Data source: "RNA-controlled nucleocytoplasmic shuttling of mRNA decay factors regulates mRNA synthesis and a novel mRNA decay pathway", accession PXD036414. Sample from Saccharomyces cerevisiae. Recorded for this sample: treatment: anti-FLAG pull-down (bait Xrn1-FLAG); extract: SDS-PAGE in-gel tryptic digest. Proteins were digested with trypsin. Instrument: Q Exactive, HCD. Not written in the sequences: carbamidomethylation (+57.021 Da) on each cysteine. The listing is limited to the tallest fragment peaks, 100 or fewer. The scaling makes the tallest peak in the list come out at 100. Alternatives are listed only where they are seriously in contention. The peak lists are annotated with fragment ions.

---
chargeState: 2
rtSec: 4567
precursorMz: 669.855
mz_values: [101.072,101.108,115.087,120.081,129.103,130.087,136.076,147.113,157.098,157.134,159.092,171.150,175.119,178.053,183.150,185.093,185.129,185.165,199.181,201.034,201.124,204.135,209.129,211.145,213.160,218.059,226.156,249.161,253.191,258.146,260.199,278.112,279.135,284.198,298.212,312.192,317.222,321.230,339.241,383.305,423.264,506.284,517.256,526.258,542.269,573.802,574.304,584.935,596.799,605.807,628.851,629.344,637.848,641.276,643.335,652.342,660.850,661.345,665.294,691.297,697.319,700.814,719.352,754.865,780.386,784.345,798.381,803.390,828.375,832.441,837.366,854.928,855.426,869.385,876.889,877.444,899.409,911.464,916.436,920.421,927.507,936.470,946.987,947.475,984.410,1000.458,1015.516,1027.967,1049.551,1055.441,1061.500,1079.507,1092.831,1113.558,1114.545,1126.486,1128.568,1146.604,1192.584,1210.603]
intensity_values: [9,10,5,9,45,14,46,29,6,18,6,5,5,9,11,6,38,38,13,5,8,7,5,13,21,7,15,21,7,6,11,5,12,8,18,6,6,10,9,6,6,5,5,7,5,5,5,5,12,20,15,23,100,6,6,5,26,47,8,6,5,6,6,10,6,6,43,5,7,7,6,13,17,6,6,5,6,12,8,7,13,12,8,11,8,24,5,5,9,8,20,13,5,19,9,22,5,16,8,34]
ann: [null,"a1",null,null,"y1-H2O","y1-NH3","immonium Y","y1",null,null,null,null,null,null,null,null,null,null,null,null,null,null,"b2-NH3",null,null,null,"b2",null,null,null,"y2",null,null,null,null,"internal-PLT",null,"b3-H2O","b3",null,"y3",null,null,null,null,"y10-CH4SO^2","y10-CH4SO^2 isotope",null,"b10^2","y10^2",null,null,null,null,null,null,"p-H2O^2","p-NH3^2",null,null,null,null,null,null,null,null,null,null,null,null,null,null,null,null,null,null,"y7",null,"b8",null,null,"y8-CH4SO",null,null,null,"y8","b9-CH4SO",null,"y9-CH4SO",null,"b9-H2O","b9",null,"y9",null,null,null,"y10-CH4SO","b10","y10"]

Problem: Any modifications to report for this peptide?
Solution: Yes - oxidation on M8.

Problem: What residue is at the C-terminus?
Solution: It is lysine (K).

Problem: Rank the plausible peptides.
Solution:
- KPLTEAEM(+15.99)YLK, 99%